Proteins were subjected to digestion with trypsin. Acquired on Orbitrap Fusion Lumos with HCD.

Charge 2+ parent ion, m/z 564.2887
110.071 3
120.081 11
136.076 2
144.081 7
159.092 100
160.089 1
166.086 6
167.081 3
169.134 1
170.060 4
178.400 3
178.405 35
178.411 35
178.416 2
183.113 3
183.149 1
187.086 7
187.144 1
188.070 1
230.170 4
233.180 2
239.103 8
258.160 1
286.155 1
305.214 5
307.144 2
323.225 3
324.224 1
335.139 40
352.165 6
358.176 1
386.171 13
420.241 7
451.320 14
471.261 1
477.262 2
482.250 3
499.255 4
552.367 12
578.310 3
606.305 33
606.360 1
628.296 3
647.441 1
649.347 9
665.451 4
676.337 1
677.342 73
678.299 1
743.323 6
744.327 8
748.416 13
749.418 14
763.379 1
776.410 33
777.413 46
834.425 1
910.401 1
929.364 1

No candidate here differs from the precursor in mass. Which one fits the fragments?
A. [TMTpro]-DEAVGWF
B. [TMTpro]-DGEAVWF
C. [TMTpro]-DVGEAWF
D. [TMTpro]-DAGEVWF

Option B. Matched b and y ions per candidate: 4 for A, 7 for B, 4 for C and 5 for D.

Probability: 98%
Explained peaks: 120.081 imm(F) | 159.092 imm(W) | 166.086 y1 | 258.160 int VW-28 | 286.155 int VW | 305.214 tag ion | 352.165 y2 | 420.241 b1 | 477.262 b2 | 578.310 a3 | 606.305 b3 | 649.347 a4 | 677.342 b4 | 748.416 a5 | 776.410 b5